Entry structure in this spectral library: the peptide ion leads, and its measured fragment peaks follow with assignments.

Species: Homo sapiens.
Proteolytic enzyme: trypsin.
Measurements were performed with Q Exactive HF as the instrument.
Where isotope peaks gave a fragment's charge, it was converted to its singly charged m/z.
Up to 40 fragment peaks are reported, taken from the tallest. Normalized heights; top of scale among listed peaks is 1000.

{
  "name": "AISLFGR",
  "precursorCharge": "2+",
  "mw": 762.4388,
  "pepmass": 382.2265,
  "data": [[147.112, 27], [157.134, 737, "a2"], [158.092, 116, "y1-NH3"], [169.100, 24], [172.108, 34], [173.128, 192, "internal IS-CO"], [175.119, 174, "y1"], [185.129, 112, "b2"], [190.117, 22], [192.125, 19], [201.123, 138, "internal IS"], [204.134, 30], [205.097, 28, "internal FG"], [213.099, 49], [213.128, 60], [213.147, 38], [215.114, 90, "y2-NH3"], [222.123, 22], [232.140, 50, "y2"], [233.163, 27], [239.973, 20], [254.150, 34, "b3-H2O"], [272.164, 18, "b3"], [291.562, 18], [302.223, 20], [317.216, 19], [325.189, 19], [362.181, 211, "y3-NH3"], [379.208, 243, "y3"], [492.289, 115, "y4"], [549.319, 20], [552.320, 34], [561.313, 25, "y5-H2O"], [562.300, 42, "y5-NH3"], [579.222, 41], [579.325, 1000, "y5"], [589.308, 31], [649.372, 24], [663.399, 20]]
}
Chance of being right: 0.99

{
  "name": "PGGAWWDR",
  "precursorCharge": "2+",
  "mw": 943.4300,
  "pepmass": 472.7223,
  "data": [[155.081, 174, "b2"], [155.117, 55], [158.092, 136, "y1-NH3"], [159.091, 266, "imm(W)"], [169.097, 69], [175.119, 679, "y1"], [183.112, 98], [183.148, 53], [185.164, 52], [199.180, 51], [200.140, 128], [201.123, 236], [212.103, 194, "b3"], [229.118, 75], [235.118, 71], [243.133, 73], [255.145, 99, "a4"], [258.108, 375], [283.140, 77, "b4"], [286.139, 72], [290.144, 54, "y2"], [301.127, 55], [318.092, 72], [344.172, 82], [345.223, 674], [372.165, 82, "internal GGAW"], [443.224, 59], [459.195, 84, "y3-NH3"], [460.251, 215], [476.226, 96, "y3"], [573.335, 479], [593.350, 225], [662.304, 177, "y4"], [686.418, 209], [733.342, 56, "y5"], [790.361, 250, "y6"], [801.451, 287], [806.491, 81], [847.384, 1000, "y7"], [872.480, 60]]
}
Chance of being right: 0.99

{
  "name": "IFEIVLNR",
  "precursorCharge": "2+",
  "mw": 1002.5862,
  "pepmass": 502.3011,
  "data": [[147.113, 139], [156.101, 50], [158.092, 109, "y1-NH3"], [159.090, 49], [167.055, 45], [175.119, 362, "y1"], [185.165, 93, "internal IV-CO"], [187.145, 82], [197.128, 61], [201.123, 748], [213.101, 120], [213.126, 119], [213.161, 76, "internal IV"], [215.139, 151, "internal EI-CO"], [217.081, 65], [233.164, 655, "a2"], [243.132, 174, "internal EI"], [249.123, 142, "internal FE-CO"], [261.159, 284, "b2"], [272.134, 206, "y2-NH3"], [277.118, 246, "internal FE"], [278.154, 138], [280.148, 63], [289.161, 116, "y2"], [299.063, 88], [342.203, 73, "internal EIV"], [368.191, 103], [380.145, 103], [381.148, 222], [385.218, 113, "y3-NH3"], [390.202, 151, "b3"], [402.246, 218, "y3"], [484.265, 56], [614.397, 673, "y5"], [725.430, 98, "y6-H2O"], [726.420, 67, "y6-NH3"], [743.441, 1000, "y6"], [774.375, 72], [789.436, 55], [890.507, 544, "y7"]]
}
Chance of being right: 0.99

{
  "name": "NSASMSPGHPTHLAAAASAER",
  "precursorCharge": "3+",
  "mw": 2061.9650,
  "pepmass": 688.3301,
  "data": [[147.113, 108], [157.061, 58], [174.087, 135, "a2"], [175.118, 126, "y1"], [202.082, 198, "b2"], [213.097, 74], [213.134, 206], [213.157, 157], [223.107, 200, "y4-NH3++"], [235.118, 60, "internal HP"], [238.082, 59], [251.102, 159], [255.106, 69, "b3-H2O"], [273.118, 129, "b3"], [278.153, 102], [292.137, 114, "internal PGH"], [292.168, 79], [360.147, 60, "b4"], [379.172, 60, "internal SPGH"], [411.184, 65], [476.269, 127], [533.267, 84, "y5"], [536.272, 62], [560.277, 84], [597.811, 82, "y12++"], [623.303, 75], [675.340, 168, "y7"], [746.378, 326, "y8"], [817.364, 60], [835.382, 319], [859.456, 216, "y9"], [963.473, 97], [996.523, 133, "y10"], [1097.562, 115, "y11"], [1126.542, 64], [1194.618, 1000, "y12"], [1311.655, 129], [1485.756, 415, "y15"], [1572.787, 198, "y16"], [1790.865, 175, "y18"]]
}
Chance of being right: 0.99

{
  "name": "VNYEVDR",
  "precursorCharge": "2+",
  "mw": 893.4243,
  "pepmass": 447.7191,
  "data": [[147.114, 110], [149.023, 229], [158.092, 169, "y1-NH3"], [160.509, 91], [167.055, 194], [169.097, 116], [173.094, 130], [175.119, 607, "y1"], [181.097, 204], [209.091, 103], [213.136, 660], [214.119, 119, "b2"], [225.042, 120], [232.140, 178], [293.117, 107], [344.994, 116], [359.030, 350], [361.026, 1000], [389.214, 156, "y3"], [518.258, 117, "y4"], [519.253, 428], [624.385, 124], [667.322, 269], [681.322, 202, "y5"], [795.355, 117], [836.206, 103]]
}
Chance of being right: 0.99